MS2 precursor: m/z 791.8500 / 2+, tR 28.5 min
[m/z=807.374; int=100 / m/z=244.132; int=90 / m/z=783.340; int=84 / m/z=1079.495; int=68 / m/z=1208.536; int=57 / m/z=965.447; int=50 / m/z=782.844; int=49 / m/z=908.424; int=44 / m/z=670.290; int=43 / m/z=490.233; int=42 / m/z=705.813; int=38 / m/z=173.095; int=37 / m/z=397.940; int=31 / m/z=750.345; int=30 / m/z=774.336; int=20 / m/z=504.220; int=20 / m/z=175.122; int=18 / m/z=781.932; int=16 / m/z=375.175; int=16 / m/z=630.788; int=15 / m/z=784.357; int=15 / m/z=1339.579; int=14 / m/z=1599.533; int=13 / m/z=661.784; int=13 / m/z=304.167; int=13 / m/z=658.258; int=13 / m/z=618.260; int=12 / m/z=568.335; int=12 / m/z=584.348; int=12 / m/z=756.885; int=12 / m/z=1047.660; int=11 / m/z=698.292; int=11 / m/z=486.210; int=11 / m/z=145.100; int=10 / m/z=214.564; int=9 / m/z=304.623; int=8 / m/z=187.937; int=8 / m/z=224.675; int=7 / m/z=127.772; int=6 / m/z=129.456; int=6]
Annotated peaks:
| m/z | ion |
|---|---|
| 175.122 | y1 |
| 304.167 | y2 |
| 490.233 | y4 |
| 807.374 | y7 |
| 908.424 | y8 |
| 965.447 | y9 |
| 1079.495 | y10 |
| 1208.536 | y11 |
| 1339.579 | y12 |
| 670.290 | y12^2 |
| 705.813 | y13^2 |
| 173.095 | b2 |
| 244.132 | b3 |
| 375.175 | b4 |
| 504.220 | b5 |
| 618.260 | b6 |
| 661.784 | y12-NH3^2 |
| 486.210 | b5-H2O |
| 658.258 | b7-NH3 |
| 145.100 | a2 |
| 782.844 | precursor-H2O^2 |
| 783.340 | precursor-NH3^2 |
First choice: TAAMENGTGPYGEER [99%]
Formula: C64H99N19O26S
Monoisotopic mass: 1581.6729 Da
Matched intensity: 78%
Bonds covered: 10 of 14

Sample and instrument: The sample was taken from Homo sapiens. Acquired with HCD fragmentation.